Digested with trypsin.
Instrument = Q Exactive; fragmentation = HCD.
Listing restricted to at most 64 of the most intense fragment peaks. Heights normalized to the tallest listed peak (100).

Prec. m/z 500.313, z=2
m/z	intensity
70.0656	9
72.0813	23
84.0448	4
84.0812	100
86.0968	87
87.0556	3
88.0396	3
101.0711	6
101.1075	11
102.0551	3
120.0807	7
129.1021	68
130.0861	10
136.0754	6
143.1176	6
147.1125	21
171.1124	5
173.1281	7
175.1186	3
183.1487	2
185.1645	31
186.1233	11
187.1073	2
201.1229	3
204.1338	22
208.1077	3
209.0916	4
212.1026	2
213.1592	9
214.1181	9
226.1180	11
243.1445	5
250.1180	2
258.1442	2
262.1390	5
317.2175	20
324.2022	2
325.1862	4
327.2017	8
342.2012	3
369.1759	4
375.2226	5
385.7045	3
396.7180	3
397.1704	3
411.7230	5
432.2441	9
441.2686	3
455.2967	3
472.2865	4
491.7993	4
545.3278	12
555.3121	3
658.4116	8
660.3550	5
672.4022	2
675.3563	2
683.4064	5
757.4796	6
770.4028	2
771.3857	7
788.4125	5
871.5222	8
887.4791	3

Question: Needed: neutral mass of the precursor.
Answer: 998.611 Da = 2 × (m/z − 1.00728).

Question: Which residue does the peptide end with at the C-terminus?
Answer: Residue: lysine (K).

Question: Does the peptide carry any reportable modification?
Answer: No, there is none to report.

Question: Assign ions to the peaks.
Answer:
147.1125: y1
204.1338: y2
317.2175: y3
432.2441: y4
545.3278: y5
658.4116: y6
757.4796: y7
871.5222: y8
243.1445: b2
455.2967: b4
683.4064: b6
129.1021: y1-H2O
130.0861: y1-NH3
186.1233: y2-H2O
187.1073: y2-NH3
226.1180: b2-NH3
324.2022: b3-H2O
325.1862: b3-NH3
101.1075: a1
491.7993: prec-NH3 2+
143.1176: int(LG-CO)
171.1124: int(LG)
185.1645: int(VI-CO)
213.1592: int(VI)
214.1181: int(NV)
327.2017: int(NVI)
342.2012: int(IID)
441.2686: int(VIID)
72.0813: V immonium
84.0812: K-NH3 immonium
86.0968: L/I immonium
87.0556: N immonium
88.0396: D immonium

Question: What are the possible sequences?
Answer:
#1 KNVIIDLGK 99%

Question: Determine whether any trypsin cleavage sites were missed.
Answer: 1 missed, following K1.

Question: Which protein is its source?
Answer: Transcription termination/antitermination protein NusA (nusA, A3DE47, Acetivibrio thermocellus), residues 148 to 156 (not unique: other genes encoding it, 1).

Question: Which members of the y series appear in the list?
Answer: y1, y2, y3, y4, y5, y6, y7 and y8.